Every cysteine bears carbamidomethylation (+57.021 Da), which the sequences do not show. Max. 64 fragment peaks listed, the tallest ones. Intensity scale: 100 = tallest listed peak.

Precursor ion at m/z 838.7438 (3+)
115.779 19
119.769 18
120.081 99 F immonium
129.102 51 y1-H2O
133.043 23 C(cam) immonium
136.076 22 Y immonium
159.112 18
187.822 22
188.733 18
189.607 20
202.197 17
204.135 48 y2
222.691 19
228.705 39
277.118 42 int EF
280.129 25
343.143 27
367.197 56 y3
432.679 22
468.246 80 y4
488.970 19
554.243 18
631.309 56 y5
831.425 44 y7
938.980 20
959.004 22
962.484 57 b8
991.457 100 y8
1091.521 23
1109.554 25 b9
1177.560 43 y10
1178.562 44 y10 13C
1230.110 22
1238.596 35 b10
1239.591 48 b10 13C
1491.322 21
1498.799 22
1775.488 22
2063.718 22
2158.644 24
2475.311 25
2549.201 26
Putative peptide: KISFLEDEFEVSVCSLYTYGK
Posterior probability: 0.99
Competing matches: none
Mods: only the fixed ones
Chemical formula: C115H172N24O37S
Intensity explained: 61%
Backbone bonds with an ion: 10 of 20
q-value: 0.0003
Precursor neutral mass: 2513.210 Da
Stretches of unproven order: K1-E8, S12-V13, S15-L16, G20-K21

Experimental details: Proteins were proteolysed with trypsin. These spectra were measured on Q Exactive.